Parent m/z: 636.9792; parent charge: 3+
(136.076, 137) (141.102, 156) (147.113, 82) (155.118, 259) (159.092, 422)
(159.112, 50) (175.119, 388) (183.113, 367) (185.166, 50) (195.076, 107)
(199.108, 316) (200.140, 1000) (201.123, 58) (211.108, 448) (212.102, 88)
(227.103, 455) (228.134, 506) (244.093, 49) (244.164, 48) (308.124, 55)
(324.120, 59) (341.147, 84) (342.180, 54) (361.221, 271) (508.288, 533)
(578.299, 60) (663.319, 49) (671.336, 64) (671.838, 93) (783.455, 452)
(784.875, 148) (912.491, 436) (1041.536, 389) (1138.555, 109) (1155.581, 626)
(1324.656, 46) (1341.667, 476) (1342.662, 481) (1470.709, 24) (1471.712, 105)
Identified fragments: y1 +R 175.119; y3 +SV 361.221; y4 +F 508.288; y6 +FK 783.455; y7 +E 912.491; y8 +E 1041.536; y9 +N 1155.581; y9^2 578.299; y10 +W 1341.667; y10^2 671.336; y11 +E 1470.709; b2 +NL 228.134; b3 +N 342.180; y9-NH3 1138.555; y10-NH3 1324.656; b2-NH3 211.108; a2 200.140; int(PE-CO) 199.108; int(NP) 212.102; int(PE) 227.103; int(NE) 244.093; int(NPE) 341.147; imm. W 159.092; y10^2+i 671.838; y10+i 1342.662
Rank 1: NLNPEWNEEFKFSVR (prob. 0.99)
PTMs: none; Formula: C87H125N23O26; Calculated mass: 1907.9166 Da; Precursor mass error: -0.4 ppm; Backbone bonds with an ion: 11 of 14; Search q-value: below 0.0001; Order not fixed by the main ion series: N1-L2, F10-K11, S13-V14

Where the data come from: Sample source (organism): Arabidopsis thaliana. Recorded for this sample: strain: Col-0; material: roots; treatment: naphthyl acetic acid; dose: 5 µM; time: 3 days after treatment (17 days growth); medium: 0.3x Murashige and Skoog, 1% sucrose, liquid; extract: anti-GFP co-immunoprecipitation of crosslinked microsomes. Peptides were generated by digestion with trypsin. MS used: Q Exactive.